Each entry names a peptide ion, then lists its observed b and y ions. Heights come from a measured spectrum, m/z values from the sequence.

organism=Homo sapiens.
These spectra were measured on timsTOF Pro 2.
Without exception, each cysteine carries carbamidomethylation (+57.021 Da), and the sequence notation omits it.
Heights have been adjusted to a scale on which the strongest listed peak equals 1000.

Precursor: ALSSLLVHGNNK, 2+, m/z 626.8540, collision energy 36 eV
359.193 / 366 (b4)
375.199 / 214 (y3)
432.220 / 688 (y4)
472.277 / 358 (b5)
569.279 / 1000 (y5)
585.361 / 245 (b6)
668.347 / 346 (y6)
781.432 / 311 (y7)
821.488 / 327 (b8)
894.516 / 677 (y8)
981.548 / 370 (y9)
1068.580 / 583 (y10)
1106.595 / 175 (b11)

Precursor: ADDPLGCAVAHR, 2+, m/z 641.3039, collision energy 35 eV
399.151 / 758 (b4)
482.283 / 289 (y4)
553.320 / 777 (y5)
569.257 / 370 (b6)
713.351 / 474 (y6)
729.287 / 384 (b7)
770.373 / 1000 (y7)
883.457 / 512 (y8)
980.509 / 512 (y9)

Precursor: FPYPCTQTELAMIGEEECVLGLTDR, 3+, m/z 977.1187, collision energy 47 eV
561.299 / 422 (y5)
665.275 / 271 (b5)
674.383 / 921 (y6)
745.861 / 521 (y13(2+))
933.482 / 286 (y8)
995.429 / 414 (b8)
1062.525 / 786 (y9)
1191.567 / 1000 (y10)
1308.593 / 186 (b11)
1377.631 / 364 (y12)
1609.739 / 343 (b14)

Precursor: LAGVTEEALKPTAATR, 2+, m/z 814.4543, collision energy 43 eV
242.150 / 252 (b3)
571.309 / 467 (b6)
616.341 / 370 (y6)
700.351 / 1000 (b7)
744.436 / 474 (y7)
771.388 / 444 (b8)
857.520 / 355 (y8)
884.472 / 792 (b9)
1186.643 / 629 (y11)
1386.759 / 430 (y13)